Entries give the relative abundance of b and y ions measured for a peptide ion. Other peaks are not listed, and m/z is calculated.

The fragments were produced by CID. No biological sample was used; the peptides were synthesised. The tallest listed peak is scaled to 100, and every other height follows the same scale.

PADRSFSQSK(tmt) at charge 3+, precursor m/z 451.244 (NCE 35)
169.097|6 b(2)
188.642|2 y(1)²⁺
220.616|1 b(4)²⁺
232.158|5 y(2)²⁺
264.132|1 b(5)²⁺
284.124|7 b(3)
296.187|5 y(3)²⁺
337.666|16 b(6)²⁺
339.703|11 y(4)²⁺
376.276|63 y(1)
381.182|17 b(7)²⁺
413.237|5 y(5)²⁺
440.225|57 b(4)
445.212|79 b(8)²⁺
456.753|4 y(6)²⁺
463.308|85 y(2)
488.728|33 b(9)²⁺
527.257|9 b(5)
534.804|14 y(7)²⁺
591.366|14 y(3)
592.317|83 y(8)²⁺
627.836|100 y(9)²⁺
674.326|15 b(6)
678.398|5 y(4)
761.358|10 b(7)
889.416|2 b(8)

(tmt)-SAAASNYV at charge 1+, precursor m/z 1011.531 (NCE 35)
317.202|3 b(1)
388.239|13 b(2)
459.276|30 b(3)
530.314|31 b(4)
617.346|24 b(5)
695.336|3 y(7)
731.389|56 b(6)
894.452|100 b(7)

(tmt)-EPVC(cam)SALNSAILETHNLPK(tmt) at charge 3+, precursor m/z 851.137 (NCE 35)
359.213|14 b(1)
376.276|19 y(1)
419.261|9 y(5)²⁺
456.266|3 b(2)
469.785|4 y(6)²⁺
473.328|100 y(2)
534.306|1 y(7)²⁺
555.334|10 b(3)
586.413|22 y(3)
590.848|9 y(8)²⁺
647.390|3 y(9)²⁺
682.909|2 y(10)²⁺
700.456|39 y(4)
715.365|7 b(4)
726.425|6 y(11)²⁺
783.446|4 y(12)²⁺
802.397|13 b(5)
837.514|20 y(5)
839.988|4 y(13)²⁺
873.434|16 b(6)
875.507|2 y(14)²⁺
919.023|4 y(15)²⁺
926.477|11 b(15)²⁺
938.562|22 y(6)
983.499|59 b(16)²⁺
986.518|14 b(7)
999.038|8 y(16)²⁺
1040.041|89 b(17)²⁺
1048.572|1 y(17)²⁺
1067.605|14 y(7)
1088.567|11 b(18)²⁺
1097.099|36 y(18)²⁺
1100.561|4 b(8)
1180.689|14 y(8)
1187.593|4 b(9)
1258.630|15 b(10)
1293.773|4 y(9)
1364.810|2 y(10)
1371.714|14 b(11)
1484.798|6 b(12)
1565.885|1 y(12)
1613.841|9 b(13)
1714.888|7 b(14)

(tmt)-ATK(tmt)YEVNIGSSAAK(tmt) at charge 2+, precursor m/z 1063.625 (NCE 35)
376.276|56 y(1)
402.255|4 b(2)
431.763|2 y(7)²⁺
447.313|30 y(2)
518.350|11 y(3)
605.382|19 y(4)
632.869|14 b(7)²⁺
684.372|3 y(11)²⁺
689.411|11 b(8)²⁺
692.414|21 y(5)
717.922|5 b(9)²⁺
749.435|82 y(6)
759.513|31 b(3)
761.438|12 b(10)²⁺
804.953|7 b(11)²⁺
840.472|22 b(12)²⁺
862.520|49 y(7)
875.991|34 b(13)²⁺
913.525|50 y(13)²⁺
922.576|29 b(4)
976.562|100 y(8)
1051.619|41 b(5)
1075.631|24 y(9)
1150.687|44 b(6)
1204.673|21 y(10)
1264.730|53 b(7)
1367.737|31 y(11)
1377.814|41 b(8)
1434.836|12 b(9)
1521.868|11 b(10)
1608.900|10 b(11)
1679.937|14 b(12)
1724.995|5 y(12)
1750.974|29 b(13)
1826.042|7 y(13)

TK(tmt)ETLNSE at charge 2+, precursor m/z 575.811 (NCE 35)
235.092|24 y(2)
345.205|1 b(4)²⁺
349.135|37 y(3)
401.747|19 b(5)²⁺
458.769|34 b(6)²⁺
459.313|51 b(2)
462.219|17 y(4)
502.285|100 b(7)²⁺
525.287|7 y(7)²⁺
563.267|11 y(5)
588.355|25 b(3)
689.403|20 b(4)
692.310|15 y(6)
802.487|85 b(5)
916.530|55 b(6)
1003.562|3 b(7)